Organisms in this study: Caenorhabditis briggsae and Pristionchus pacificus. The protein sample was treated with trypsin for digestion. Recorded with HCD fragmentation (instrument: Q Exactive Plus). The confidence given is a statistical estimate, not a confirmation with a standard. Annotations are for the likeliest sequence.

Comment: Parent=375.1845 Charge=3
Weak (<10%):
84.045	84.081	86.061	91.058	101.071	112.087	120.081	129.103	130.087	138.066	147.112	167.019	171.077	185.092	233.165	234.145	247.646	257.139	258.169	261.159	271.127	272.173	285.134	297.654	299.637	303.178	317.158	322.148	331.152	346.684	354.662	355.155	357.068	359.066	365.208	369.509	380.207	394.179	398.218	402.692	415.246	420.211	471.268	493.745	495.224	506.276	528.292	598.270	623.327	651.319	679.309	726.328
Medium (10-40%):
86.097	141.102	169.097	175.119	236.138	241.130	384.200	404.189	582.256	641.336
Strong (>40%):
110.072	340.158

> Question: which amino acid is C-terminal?
R, arginine.

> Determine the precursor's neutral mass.
Using (m/z − 1.00728) × 3, the mass is 1122.532 Da.

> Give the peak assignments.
[(84.045, "imm Q-NH3"), (86.097, "imm L/I"), (101.071, "imm Q"), (110.072, "imm H"), (112.087, "imm R-NH3"), (120.081, "imm F"), (175.119, "y1"), (257.139, "a2"), (271.127, "y4^2+"), (285.134, "b2"), (299.637, "y5^2+"), (354.662, "y6-H2O^2+"), (355.155, "y6-NH3^2+"), (369.509, "p-NH3^3+"), (380.207, "b3-H2O"), (398.218, "b3"), (404.189, "y3"), (420.211, "y7^2+"), (493.745, "y8^2+"), (598.270, "y5"), (726.328, "y6")]

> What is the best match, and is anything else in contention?
HFLQGHNDR
Assignment confidence: confident, 99%

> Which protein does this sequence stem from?
Enoyl reductase (ER) domain-containing protein (WBGene00304442, A0A8R1Z650, Pristionchus pacificus), residues 186 to 194.

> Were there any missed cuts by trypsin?
No missed sites.

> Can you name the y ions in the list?
y1, y3, y4, y5, y6, y7 and y8.

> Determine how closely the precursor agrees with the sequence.
m/z calculated: 375.1846. Resulting error: -0.2 ppm.